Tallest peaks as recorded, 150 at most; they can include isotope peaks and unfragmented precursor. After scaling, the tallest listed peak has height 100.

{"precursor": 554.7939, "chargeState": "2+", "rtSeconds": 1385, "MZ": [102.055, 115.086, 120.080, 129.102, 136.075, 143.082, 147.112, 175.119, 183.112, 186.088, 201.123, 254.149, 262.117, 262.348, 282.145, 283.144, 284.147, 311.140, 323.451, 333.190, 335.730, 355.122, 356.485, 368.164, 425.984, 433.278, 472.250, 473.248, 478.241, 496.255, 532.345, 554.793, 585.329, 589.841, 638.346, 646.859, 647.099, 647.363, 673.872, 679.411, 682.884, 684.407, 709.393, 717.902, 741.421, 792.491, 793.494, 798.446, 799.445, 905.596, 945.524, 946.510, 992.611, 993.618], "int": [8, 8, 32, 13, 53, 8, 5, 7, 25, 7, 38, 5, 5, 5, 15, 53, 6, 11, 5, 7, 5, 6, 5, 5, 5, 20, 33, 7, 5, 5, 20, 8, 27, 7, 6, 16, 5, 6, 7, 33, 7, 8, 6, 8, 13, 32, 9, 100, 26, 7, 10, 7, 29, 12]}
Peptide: YFGGVIPAER, 99%
Modified residues: none
Molecular formula: C52H77N13O14
Precursor mass error: +1.8 ppm
Intensity explained: 49%
Residues the ladder does not order: P7-E9
Explained peaks: 798.446 [y8] | 283.144 [a2] | 136.075 [immonium Y] | 472.250 [y4] | 120.080 [immonium F] | 585.329 [y5] | 799.445 [y8 13C] | 741.421 [y7] | 311.140 [b2] | 945.524 [y9] | 102.055 [immonium E] | 554.793 [parent++] | 684.407 [y6] | 175.119 [y1] | 284.147 [a2 13C] | 368.164 [b3] | 262.117 [internal-FGG]
Looks chimeric with: EVAANGESILFVGTKK/3 at m/z 554.97, with 147.112 [y1] | 433.278 [y4] | 532.345 [y5] | 679.411 [y6] | 992.611 [y9]

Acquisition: The sample originates from Eubacterium maltosivorans. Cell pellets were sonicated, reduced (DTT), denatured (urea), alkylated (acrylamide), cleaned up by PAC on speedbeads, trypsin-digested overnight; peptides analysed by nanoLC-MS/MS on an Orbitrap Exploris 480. Recorded for this sample: material: cells; medium: basal medium with 2.5 g/L peptone and 2.5 g/L yeast extract; time: late exponential phase. The proteins underwent trypsin digestion. Spectra were acquired by HCD fragmentation; the instrument was Orbitrap Exploris 480.